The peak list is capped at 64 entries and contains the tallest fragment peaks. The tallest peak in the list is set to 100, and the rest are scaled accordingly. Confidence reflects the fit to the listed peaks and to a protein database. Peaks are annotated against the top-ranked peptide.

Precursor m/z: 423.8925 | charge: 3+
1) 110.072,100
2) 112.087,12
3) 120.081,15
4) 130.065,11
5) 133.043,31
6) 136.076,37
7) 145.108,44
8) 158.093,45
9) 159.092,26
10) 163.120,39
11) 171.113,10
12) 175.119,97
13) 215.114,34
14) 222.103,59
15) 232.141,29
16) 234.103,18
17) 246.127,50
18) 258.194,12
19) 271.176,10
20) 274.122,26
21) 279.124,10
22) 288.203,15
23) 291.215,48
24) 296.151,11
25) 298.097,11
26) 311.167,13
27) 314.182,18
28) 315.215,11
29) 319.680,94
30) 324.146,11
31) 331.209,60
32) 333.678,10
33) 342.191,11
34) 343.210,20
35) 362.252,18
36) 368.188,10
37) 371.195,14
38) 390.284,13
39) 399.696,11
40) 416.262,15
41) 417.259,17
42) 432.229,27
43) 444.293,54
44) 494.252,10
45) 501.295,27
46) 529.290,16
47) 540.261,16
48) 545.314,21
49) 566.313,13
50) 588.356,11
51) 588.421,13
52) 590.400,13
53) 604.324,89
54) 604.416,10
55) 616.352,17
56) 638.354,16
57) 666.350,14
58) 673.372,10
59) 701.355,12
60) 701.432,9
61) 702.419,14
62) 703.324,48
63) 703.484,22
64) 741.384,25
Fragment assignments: 110.072 [immonium H], 175.119 [y1], 604.324 [y5], 331.209 [y3], 444.293 [y4], 246.127 [internal-C[+57.0215]I-CO], 158.093 [y1-NH3], 145.108 [whole tag], 215.114 [y2-NH3], 133.043 [immonium C(cam)], 232.141 [y2], 501.295 [a3], 159.092 [immonium W], 274.122 [internal-C[+57.0215]I], 741.384 [y6], 343.210 [b2], 314.182 [y3-NH3], 529.290 [b3], 638.354 [a4], 371.195 [y6++], 666.350 [b4], 112.087 [immonium R-NH3], 315.215 [a2], 324.146 [internal-WH], 296.151 [internal-WH-CO], 298.097 [internal-HC[+57.0215]], 333.678 [b4++]
Interpretation: [+144.1021]-PTWHC[+57.0215]IVGR 99%
Molecular formula: C54[13C]3H88N17[15N]O13S
Intensity explained: 54%
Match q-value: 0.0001
Termini: one end was not made by the enzyme
Residues whose order the peaks leave open: P1-T2

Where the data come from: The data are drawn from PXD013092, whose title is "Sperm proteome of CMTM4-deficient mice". The sample was obtained from Mus musculus. Conditions of this sample: material: sperm; itraq mix: Cmtm4 knockout and wild type. The protein sample was treated with trypsin for digestion. The measurements were made on Q Exactive.